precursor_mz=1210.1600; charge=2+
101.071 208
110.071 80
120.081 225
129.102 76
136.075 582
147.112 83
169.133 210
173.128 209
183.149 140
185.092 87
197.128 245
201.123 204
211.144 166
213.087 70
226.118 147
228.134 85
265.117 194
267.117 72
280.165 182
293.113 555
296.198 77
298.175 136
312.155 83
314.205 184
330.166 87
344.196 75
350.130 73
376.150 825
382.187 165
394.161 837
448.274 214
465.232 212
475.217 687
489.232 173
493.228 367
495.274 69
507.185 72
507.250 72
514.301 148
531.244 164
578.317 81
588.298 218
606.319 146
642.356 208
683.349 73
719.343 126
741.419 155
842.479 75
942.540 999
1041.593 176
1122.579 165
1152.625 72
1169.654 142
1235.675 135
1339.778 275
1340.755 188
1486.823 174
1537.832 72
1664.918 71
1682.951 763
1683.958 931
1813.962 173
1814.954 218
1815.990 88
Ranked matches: {"YETVIMPVFGIQVPFHISTIK": 0.99}
Modifications: none; Intensity explained: 79%; Protein match: FACT complex subunit spt16 (dre4, Q8IRG6); Taxon: Drosophila melanogaster; Stretches of unproven order: Y1-E2, P7-V8, G10-I11, P14-I17, S18-I20
Fragment ions: 101.071 is immonium Q, 110.071 is immonium H, 120.081 is immonium F, 129.102 is y1-H2O, 136.075 is immonium Y, 147.112 is y1, 169.133 is int(PV-CO), 173.128 is int(TV-CO), 197.128 is int(PV), 201.123 is int(TV), 228.134 is int(QV), 265.117 is a2, 293.113 is b2, 296.198 is int(TVI-H2O), 312.155 is int(ETV-H2O), 314.205 is int(TVI), 330.166 is int(ETV), 344.196 is int(PVF), 376.150 is b3-H2O, 382.187 is int(PFH), 394.161 is b3, 448.274 is y4, 465.232 is a4, 475.217 is b4-H2O, 493.228 is b4, 514.301 is int(PVFGI), 578.317 is a5, 588.298 is b5-H2O, 606.319 is b5, 642.356 is int(PVFGIQ), 683.349 is int(PFHIST), 719.343 is b6-H2O, 942.540 is y8, 1041.593 is y9, 1152.625 is y10-NH3, 1169.654 is y10, 1339.778 is y12, 1486.823 is y13, 1682.951 is y15, 1683.958 is y15 isotope

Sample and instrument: Species of origin: Drosophila melanogaster. The digest was prepared with trypsin. Spectra from Q Exactive, fragmentation method HCD.